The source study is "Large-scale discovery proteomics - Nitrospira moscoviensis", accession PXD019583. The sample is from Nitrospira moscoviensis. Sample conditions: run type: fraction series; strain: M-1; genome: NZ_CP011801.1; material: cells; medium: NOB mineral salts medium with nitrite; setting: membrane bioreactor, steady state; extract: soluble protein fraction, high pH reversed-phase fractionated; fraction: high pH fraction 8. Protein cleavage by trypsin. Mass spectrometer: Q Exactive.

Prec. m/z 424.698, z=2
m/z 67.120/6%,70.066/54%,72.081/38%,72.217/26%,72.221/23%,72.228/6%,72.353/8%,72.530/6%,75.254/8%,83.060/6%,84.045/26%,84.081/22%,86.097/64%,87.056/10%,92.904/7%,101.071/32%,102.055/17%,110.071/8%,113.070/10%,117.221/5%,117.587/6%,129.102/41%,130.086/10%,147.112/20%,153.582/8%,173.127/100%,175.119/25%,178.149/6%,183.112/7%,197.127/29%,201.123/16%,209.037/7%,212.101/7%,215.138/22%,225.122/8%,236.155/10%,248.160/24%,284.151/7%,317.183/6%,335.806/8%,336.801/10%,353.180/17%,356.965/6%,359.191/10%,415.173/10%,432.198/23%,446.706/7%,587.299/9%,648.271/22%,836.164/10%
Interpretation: SLSEPC(+57.02)R - likely
Labelled peaks: 173.127 [a2], 86.097 [imm(L/I)], 70.066 [imm(P)], 84.045 [imm(E-18)], 175.119 [y1], 432.198 [y3], 648.271 [y5], 102.055 [imm(E)], 201.123 [b2], 415.173 [y3-17], 183.112 [b2-18]